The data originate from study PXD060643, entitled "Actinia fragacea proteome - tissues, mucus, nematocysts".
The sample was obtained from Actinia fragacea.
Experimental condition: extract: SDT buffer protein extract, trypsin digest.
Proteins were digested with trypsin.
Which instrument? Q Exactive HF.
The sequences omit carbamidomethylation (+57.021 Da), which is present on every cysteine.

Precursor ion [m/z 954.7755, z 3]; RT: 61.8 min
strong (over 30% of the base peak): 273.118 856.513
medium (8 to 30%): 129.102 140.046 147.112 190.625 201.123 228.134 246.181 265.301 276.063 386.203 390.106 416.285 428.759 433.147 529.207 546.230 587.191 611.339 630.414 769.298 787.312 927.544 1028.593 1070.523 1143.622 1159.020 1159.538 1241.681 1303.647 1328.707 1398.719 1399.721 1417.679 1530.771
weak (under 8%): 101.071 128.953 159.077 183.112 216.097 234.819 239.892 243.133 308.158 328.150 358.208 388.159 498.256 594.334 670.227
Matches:
  SANICPSDDGDTVLNCDTAPETLGIVK	99%
Modified residues: only the fixed ones | Chemical formula: C117H192N32O47S2 | Precursor mass error: -0.4 ppm | Cleavages seen: 15 of 26 | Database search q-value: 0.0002 | Protein: Uncharacterized protein LOC116289652 (LOC116289652, A0A6P8HII3) | Residues: 395-421 | Residues whose order the peaks leave open: S1-A2, P6-V13, P20-E21, T22-L23, G24-I25
Marked peaks:
| m/z | ion |
|---|---|
| 129.102 | y1-H2O |
| 147.112 | y1 |
| 159.077 | b2 |
| 183.112 | int TV-H2O |
| 201.123 | int TV |
| 228.134 | int NI |
| 246.181 | y2 |
| 273.118 | b3 |
| 276.063 | int CD |
| 328.150 | int PET |
| 358.208 | a4 |
| 386.203 | b4 |
| 390.106 | int NCD |
| 416.285 | y4 |
| 428.759 | y8++ |
| 498.256 | int PETLG |
| 529.207 | b5-NH3 |
| 546.230 | b5 |
| 587.191 | int PSDDGD |
| 611.339 | int PETLGI |
| 630.414 | y6 |
| 856.513 | y8 |
| 927.544 | y9 |
| 1028.593 | y10 |
| 1143.622 | y11 |
| 1303.647 | y12 |
| 1417.679 | y13 |
| 1530.771 | y14 |